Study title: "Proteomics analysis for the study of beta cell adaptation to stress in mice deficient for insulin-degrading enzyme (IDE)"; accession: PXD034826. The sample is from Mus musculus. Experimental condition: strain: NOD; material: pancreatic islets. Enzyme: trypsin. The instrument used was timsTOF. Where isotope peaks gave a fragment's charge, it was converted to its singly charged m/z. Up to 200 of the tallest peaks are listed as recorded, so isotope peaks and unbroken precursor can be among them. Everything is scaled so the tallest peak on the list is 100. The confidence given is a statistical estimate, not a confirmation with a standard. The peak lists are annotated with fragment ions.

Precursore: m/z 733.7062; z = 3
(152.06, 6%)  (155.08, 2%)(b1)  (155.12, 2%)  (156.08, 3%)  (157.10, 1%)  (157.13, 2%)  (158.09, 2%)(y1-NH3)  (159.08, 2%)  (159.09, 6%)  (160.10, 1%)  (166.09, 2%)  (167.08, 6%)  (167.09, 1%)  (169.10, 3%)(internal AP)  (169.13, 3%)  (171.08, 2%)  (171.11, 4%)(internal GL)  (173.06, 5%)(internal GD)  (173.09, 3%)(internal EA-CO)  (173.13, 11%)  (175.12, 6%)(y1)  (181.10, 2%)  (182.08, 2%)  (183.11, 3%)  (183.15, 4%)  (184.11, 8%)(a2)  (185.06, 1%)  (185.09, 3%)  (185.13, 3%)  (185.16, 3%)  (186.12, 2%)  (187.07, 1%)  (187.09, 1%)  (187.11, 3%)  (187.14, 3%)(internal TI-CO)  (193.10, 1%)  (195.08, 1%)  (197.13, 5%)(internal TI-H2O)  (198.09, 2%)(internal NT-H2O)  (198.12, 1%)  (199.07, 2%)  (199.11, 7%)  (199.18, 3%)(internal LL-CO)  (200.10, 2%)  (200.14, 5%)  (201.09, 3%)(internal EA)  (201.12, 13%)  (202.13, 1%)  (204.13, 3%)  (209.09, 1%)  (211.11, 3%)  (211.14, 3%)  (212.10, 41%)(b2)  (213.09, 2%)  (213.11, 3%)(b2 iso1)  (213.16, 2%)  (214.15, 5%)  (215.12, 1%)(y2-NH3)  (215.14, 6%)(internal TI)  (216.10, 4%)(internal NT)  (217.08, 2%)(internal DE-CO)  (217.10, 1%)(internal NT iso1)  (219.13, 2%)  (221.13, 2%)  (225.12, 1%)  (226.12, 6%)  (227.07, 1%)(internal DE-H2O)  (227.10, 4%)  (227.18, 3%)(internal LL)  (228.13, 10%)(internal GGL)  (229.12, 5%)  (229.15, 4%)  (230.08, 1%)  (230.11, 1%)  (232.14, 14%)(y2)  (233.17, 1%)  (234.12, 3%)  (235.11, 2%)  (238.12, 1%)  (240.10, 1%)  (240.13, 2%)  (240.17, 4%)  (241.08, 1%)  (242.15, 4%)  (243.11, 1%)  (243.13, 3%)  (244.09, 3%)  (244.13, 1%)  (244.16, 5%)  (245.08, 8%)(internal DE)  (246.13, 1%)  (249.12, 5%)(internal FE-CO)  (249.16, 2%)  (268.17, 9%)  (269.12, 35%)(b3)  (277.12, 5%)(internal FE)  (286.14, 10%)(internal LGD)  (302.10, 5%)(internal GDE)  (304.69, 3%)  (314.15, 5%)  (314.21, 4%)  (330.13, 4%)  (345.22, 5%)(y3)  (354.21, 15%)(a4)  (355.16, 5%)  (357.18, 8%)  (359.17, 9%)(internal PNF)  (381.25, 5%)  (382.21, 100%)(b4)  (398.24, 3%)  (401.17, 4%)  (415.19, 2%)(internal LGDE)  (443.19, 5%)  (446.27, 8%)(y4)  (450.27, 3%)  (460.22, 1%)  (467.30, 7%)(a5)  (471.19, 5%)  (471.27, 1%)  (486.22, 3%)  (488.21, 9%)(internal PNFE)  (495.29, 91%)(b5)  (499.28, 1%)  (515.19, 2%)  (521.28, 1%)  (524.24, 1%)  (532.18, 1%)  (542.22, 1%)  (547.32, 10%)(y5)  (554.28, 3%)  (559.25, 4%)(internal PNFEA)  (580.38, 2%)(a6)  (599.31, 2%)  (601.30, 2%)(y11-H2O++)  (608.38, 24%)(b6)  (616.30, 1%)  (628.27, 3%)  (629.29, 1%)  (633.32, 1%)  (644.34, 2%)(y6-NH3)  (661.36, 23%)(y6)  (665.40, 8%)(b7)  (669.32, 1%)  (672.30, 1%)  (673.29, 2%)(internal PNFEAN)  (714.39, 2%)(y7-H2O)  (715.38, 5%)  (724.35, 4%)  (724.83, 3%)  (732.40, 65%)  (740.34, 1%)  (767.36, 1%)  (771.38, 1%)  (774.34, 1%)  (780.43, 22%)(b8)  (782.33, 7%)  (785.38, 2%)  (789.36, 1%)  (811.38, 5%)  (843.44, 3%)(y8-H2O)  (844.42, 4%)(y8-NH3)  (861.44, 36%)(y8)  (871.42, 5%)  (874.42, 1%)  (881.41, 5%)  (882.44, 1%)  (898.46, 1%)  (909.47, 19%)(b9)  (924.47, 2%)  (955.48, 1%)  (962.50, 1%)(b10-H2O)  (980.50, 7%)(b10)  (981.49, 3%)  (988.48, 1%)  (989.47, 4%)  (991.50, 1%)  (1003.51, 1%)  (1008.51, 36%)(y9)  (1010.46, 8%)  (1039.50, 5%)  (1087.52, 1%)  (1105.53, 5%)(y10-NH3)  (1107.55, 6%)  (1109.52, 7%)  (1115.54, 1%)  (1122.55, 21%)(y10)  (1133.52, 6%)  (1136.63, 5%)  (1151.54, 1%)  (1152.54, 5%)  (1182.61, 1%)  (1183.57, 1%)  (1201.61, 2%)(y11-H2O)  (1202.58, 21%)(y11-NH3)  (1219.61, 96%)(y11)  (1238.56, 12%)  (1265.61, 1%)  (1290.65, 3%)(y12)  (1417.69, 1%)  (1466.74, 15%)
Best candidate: (cam)-PGGLLLGDEAPNFEANTTIGR
Chance of being right: 75%
Lower-ranked matches: something unlisted [25%]
Neutral mass: 2198.097 Da